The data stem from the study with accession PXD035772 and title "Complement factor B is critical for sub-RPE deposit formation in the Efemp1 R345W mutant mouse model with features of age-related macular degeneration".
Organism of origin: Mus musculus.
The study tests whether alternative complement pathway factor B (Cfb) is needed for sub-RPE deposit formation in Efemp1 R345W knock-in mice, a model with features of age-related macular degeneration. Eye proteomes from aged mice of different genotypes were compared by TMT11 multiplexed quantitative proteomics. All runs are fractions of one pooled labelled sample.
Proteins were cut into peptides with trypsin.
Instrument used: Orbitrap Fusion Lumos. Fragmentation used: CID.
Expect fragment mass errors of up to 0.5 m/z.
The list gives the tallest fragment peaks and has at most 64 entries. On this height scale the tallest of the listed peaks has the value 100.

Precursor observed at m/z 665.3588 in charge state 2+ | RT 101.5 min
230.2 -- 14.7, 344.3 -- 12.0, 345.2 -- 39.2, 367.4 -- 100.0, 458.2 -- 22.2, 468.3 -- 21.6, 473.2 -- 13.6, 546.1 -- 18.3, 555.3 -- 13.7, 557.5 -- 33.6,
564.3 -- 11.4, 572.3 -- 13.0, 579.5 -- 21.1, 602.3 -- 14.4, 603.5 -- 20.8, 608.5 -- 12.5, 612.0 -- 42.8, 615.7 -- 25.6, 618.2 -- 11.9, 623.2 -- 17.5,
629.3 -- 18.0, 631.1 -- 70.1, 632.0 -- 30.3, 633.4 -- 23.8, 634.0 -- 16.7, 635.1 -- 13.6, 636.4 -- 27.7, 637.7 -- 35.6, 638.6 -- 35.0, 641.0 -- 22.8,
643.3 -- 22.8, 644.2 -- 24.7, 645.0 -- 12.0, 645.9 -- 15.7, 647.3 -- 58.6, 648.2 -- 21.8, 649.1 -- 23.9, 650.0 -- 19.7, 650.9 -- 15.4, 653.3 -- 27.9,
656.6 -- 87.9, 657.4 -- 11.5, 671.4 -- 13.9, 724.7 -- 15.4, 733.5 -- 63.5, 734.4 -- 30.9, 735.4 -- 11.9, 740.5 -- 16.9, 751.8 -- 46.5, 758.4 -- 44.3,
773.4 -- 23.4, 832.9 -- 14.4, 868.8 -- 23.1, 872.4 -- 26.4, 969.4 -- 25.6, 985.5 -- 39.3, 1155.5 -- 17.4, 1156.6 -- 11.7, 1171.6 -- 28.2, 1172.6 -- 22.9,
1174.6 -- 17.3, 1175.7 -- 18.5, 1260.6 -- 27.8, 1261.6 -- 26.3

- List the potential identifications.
  [TMT6plex]-DLVNSPNWR (confident)

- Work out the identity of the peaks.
  572.3 is y4, 773.4 is y6, 872.4 is y7, 985.5 is y8, 345.2 is b1, 557.5 is b3, 671.4 is b4, 758.4 is b5, 969.4 is b7, 1155.5 is b8, 555.3 is y4-17, 653.3 is b4-18, 740.5 is b5-18, 458.2 is b2 or y3-17, 656.6 is prec-18(2+), 1156.6 is b8 isotope